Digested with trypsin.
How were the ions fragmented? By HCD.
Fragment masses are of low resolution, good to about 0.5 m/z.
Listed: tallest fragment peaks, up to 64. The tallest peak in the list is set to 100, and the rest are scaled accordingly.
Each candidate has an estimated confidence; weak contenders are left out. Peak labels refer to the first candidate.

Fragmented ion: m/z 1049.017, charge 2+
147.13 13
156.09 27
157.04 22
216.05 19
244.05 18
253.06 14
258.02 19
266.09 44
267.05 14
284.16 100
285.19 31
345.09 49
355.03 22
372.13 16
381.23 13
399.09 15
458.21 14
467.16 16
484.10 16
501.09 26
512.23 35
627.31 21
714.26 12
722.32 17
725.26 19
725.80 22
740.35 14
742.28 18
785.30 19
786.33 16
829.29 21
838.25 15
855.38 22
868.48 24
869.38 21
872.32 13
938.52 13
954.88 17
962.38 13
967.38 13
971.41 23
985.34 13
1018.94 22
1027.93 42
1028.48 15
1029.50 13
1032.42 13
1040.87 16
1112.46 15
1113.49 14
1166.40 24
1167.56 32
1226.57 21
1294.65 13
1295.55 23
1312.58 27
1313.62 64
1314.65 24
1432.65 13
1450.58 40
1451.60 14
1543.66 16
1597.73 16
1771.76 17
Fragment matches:
y1+ +K 147.13
y2+ +H 284.16
y3+ +D 399.09
y4+ +L 512.23
y5+ +D 627.31
y6+ +L 740.35
y7+ +K 868.48
y9+ +ED 1112.46
y11+ +SL 1312.58
y12++ +H 725.80
y16++ 971.41
b1+ +[+43.0058]-L 157.04
b2+ +S 244.05
b3+ +Q 372.13
b4+ +E 501.09
b6+ +FH 785.30
b7+ +S 872.32
b8+ +L 985.34
y2-H2O+ 266.09
y3-H2O+ 381.23
y6-H2O+ 722.32
y11-H2O+ 1294.65
y11-NH3+ 1295.55
y12-NH3+ 1432.65
b3-NH3+ 355.03
b4-NH3+ 484.10
b7-NH3+ 855.38
b8-H2O+ 967.38
a2+ 216.05
ID: [+43.0058]-LSQEFHSLEDKLDLDHK, probability 85%
Mods: carbamylation on the N-terminus | Chemical formula: C91H141N25O32 | Intensity explained: 46% | Bonds covered: 15 of 16 | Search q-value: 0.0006 | Neutral mass: 2096.019 Da | Order not shown by the fragments: E9-D10